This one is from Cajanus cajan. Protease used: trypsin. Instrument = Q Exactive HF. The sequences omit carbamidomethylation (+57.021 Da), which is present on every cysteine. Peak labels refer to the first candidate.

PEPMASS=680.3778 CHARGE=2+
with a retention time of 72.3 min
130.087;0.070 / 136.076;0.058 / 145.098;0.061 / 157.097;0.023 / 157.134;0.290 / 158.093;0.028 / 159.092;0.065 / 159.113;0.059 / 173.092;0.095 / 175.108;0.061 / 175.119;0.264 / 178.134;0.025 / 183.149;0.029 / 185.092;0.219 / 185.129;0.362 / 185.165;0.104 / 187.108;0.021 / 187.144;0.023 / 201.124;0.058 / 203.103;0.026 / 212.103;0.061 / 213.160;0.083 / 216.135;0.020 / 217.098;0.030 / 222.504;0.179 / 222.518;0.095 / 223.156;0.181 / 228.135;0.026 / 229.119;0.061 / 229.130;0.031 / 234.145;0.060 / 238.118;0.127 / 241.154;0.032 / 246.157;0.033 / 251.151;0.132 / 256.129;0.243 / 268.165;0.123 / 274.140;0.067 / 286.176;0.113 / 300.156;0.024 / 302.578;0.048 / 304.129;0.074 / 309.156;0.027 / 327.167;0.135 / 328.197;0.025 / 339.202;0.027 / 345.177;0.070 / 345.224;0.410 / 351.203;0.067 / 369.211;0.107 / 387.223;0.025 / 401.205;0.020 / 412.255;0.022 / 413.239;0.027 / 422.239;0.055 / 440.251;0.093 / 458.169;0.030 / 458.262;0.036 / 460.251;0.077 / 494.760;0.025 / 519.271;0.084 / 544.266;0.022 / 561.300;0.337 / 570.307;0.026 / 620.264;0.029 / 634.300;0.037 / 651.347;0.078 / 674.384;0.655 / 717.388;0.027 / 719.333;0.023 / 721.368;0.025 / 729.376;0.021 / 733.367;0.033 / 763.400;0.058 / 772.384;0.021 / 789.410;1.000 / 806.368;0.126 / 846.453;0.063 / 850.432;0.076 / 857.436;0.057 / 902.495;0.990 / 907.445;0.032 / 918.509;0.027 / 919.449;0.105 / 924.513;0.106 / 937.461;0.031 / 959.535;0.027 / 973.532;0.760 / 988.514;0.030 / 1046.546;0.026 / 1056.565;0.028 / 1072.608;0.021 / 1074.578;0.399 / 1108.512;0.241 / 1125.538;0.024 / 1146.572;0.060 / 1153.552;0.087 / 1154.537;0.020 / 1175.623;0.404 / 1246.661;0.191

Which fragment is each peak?
y1 175.12, y2 246.16, y3 345.22, y4 460.25, y5 561.30, y6 674.38, y7 789.41, y8 902.50, y9 973.53, y10 1074.58, y11 1175.62, y12 1246.66, b2 185.13, b3 286.18, b4 387.22, b5 458.26, y1-NH3 158.09, y2-NH3 229.13, y3-NH3 328.20, y7-NH3 772.38, y10-H2O 1056.57, b3-H2O 268.17, b4-H2O 369.21, b5-H2O 440.25, a2 157.13, AT-CO internal 145.10, AT internal 173.09, TT-CO internal 175.11, TT-H2O internal 185.09, LD-CO internal 201.12, TT internal 203.10, LD internal 229.12, ATT-H2O internal 256.13, ATT internal 274.14, ALD internal 300.16, ATTA internal 345.18, TALD internal 401.21, ALDI internal 413.24

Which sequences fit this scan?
{"IATTALDITDVAR": "99%"}

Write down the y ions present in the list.
y1, y2, y3, y4, y5, y6, y7, y8, y9, y10, y11 and y12.

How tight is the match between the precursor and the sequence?
+0.4 ppm, based on a calculated m/z of 680.3775.